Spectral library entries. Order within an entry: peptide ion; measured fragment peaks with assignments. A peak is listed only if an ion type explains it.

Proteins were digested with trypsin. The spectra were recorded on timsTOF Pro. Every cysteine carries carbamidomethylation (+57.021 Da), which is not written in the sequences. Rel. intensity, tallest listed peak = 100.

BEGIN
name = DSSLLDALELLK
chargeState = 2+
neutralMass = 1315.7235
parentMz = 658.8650
# mz | Rel. Int. % | ion
243.131 | 3 | int(LE)
272.084 | 15 | b3-H2O
290.094 | 5 | b3
314.168 | 3 | int(ALE)
342.199 | 3 | int(LLD)
356.216 | 4 | int(LEL)
373.276 | 9 | y3
375.182 | 4 | a4
385.168 | 12 | b4-H2O
403.178 | 4 | b4
413.236 | 5 | int(LLDA)
427.254 | 4 | int(ALEL)
429.195 | 13 | int(DALE)
429.233 | 3 | int(SLLD)
484.307 | 3 | y4-H2O
502.319 | 14 | y4
516.262 | 7 | b5
615.403 | 14 | y5
631.292 | 3 | b6
686.441 | 34 | y6
702.327 | 3 | b7
801.467 | 100 | y7
914.550 | 84 | y8
1027.633 | 19 | y9
1114.660 | 10 | y10
END
Conf.: almost certain